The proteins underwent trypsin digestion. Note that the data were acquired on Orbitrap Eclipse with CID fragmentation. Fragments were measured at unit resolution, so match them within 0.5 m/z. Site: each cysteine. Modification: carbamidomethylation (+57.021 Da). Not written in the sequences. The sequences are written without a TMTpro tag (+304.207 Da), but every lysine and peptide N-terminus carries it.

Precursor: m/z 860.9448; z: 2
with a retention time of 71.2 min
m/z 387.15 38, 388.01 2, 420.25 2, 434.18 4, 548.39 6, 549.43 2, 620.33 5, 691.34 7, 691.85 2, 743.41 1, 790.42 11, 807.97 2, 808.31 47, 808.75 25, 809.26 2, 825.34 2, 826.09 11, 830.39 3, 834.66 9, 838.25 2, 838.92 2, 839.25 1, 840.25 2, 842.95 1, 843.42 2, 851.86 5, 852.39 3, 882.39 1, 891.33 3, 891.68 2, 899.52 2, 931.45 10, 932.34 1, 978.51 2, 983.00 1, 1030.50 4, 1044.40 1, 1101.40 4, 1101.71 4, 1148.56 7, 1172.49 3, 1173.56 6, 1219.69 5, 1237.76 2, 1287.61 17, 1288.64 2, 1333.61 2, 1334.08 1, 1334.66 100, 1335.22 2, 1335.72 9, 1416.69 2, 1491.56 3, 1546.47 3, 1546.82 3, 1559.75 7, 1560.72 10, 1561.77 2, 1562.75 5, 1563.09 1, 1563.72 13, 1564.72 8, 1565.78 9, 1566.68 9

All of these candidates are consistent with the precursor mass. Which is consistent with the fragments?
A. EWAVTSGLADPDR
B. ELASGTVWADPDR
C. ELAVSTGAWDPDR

Option A.

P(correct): 0.99
Interpreted peaks: {"y3": 387.15, "y8": 830.39, "y9": 931.45, "y10": 1030.50, "y11": 1101.40, "y12": 1287.61, "b1": 434.18, "b2": 620.33, "b3": 691.34, "b4": 790.42, "b5": 891.33, "b6": 978.51, "b8": 1148.56, "b9": 1219.69, "b10": 1334.66, "b12": 1546.82, "precursor-H2O^2": 851.86, "y3+i": 388.01, "y9+i": 932.34, "y12+i": 1288.64}